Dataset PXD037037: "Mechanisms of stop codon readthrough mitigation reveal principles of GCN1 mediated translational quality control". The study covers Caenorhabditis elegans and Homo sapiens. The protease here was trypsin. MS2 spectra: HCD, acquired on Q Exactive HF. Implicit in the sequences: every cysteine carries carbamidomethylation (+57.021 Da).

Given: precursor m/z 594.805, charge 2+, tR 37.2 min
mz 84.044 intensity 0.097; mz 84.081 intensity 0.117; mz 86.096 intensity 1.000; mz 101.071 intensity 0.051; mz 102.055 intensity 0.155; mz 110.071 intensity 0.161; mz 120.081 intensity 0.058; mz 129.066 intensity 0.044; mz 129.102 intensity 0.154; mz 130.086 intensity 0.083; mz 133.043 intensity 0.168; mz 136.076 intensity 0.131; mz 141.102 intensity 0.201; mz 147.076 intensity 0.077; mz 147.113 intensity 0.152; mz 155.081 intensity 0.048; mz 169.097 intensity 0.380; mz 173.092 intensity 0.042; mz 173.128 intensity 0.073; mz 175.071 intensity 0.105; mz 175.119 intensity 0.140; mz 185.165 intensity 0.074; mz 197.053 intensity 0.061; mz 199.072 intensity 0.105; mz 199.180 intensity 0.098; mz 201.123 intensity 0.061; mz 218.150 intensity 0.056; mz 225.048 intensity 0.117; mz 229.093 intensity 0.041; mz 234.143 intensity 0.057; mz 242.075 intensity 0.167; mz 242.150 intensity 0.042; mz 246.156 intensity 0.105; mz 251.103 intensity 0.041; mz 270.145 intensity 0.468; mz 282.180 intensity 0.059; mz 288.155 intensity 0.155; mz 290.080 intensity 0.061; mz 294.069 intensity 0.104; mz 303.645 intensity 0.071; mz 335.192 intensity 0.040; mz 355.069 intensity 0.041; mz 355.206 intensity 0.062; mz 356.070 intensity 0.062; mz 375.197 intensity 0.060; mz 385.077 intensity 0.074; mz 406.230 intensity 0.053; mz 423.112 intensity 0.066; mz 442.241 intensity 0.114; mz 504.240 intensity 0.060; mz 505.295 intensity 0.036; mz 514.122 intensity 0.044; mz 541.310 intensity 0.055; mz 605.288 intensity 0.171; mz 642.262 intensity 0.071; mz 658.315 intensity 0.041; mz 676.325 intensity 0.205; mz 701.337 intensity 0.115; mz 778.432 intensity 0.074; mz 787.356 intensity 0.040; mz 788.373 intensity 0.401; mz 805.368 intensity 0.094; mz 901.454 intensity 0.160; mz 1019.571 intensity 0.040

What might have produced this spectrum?
SSLLSCVSHAK [0.99]

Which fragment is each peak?
* 147.113 = y1
* 218.150 = y2
* 355.206 = y3
* 442.241 = y4
* 541.310 = y5
* 701.337 = y6
* 788.373 = y7
* 901.454 = y8
* 175.071 = b2
* 288.155 = b3
* 129.102 = y1-H2O
* 130.086 = y1-NH3
* 201.123 = y2-NH3
* 270.145 = b3-H2O
* 147.076 = a2
* 84.081 = immonium K-NH3
* 86.096 = immonium L/I
* 110.071 = immonium H
* 133.043 = immonium C(cam)